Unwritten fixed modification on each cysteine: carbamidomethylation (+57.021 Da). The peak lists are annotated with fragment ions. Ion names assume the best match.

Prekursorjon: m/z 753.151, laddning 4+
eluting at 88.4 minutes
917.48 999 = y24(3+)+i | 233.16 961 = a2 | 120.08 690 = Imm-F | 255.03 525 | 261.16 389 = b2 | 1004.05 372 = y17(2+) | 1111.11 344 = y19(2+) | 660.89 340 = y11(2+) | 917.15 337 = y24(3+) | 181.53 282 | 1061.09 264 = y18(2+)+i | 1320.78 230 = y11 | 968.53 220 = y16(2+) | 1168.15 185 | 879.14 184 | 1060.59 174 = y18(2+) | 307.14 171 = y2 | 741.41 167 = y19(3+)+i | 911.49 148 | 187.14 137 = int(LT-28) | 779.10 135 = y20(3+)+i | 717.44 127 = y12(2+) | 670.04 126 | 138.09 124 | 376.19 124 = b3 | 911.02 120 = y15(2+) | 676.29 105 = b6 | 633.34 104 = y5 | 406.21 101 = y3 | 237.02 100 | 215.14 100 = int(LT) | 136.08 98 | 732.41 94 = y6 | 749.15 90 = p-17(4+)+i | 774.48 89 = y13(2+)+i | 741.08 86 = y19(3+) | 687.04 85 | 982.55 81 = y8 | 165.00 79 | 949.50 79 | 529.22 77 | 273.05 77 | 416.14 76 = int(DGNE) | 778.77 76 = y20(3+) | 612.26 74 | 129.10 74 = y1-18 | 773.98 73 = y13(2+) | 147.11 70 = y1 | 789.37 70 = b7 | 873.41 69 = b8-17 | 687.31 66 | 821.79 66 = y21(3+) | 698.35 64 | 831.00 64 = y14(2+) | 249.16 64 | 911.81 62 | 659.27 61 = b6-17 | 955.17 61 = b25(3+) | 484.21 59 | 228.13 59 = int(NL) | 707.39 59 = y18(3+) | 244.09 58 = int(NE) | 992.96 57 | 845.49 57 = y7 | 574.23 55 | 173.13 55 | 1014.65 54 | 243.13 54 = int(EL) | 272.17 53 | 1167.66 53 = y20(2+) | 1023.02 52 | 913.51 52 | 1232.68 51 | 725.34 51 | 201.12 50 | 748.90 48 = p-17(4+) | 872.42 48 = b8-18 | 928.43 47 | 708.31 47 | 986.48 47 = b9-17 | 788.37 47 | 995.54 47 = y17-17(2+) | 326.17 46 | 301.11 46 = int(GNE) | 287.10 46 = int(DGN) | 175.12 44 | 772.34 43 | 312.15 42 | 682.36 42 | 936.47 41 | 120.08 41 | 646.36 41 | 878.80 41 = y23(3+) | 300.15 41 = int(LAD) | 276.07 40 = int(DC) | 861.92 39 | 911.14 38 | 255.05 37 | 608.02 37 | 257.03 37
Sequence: FLDGNELTLADCNLLPKLHIVQVVCK
P(correct): 99%
Lower-ranked matches: none
Mods: only the fixed ones
Formula: C134H221N35O39S2
Intensity explained: 70%
Protein match: Chloride intracellular channel protein 1 (CLIC1, O00299)
Organism: Homo sapiens
Observed mass: 3008.575 Da
Order not fixed by the main ion series: F1-L2, G4-N5, P16-L18, Q22-V23

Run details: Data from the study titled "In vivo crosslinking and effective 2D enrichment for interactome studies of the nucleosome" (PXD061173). The sample analysed here came from Homo sapiens. The study improves an in vivo crosslinking mass spectrometry workflow using the azide-tagged crosslinker DSBSO, combining affinity enrichment on DBCO magnetic beads with size exclusion chromatography to map protein-protein interactions. Whole K562 cells or their nuclear extracts were crosslinked in replicates, and several SEC fractions per sample were analysed by LC-MS. Sample details: strain: K562; material: whole cells; treatment: in vivo crosslinking with DSBSO; dose: 2 mM DSBSO; extract: DBCO bead affinity enrichment of crosslinked peptides, size exclusion fractionation; fraction: SEC fraction 10. The digest was prepared with trypsin. Fragmentation: HCD; instrument: Orbitrap Eclipse.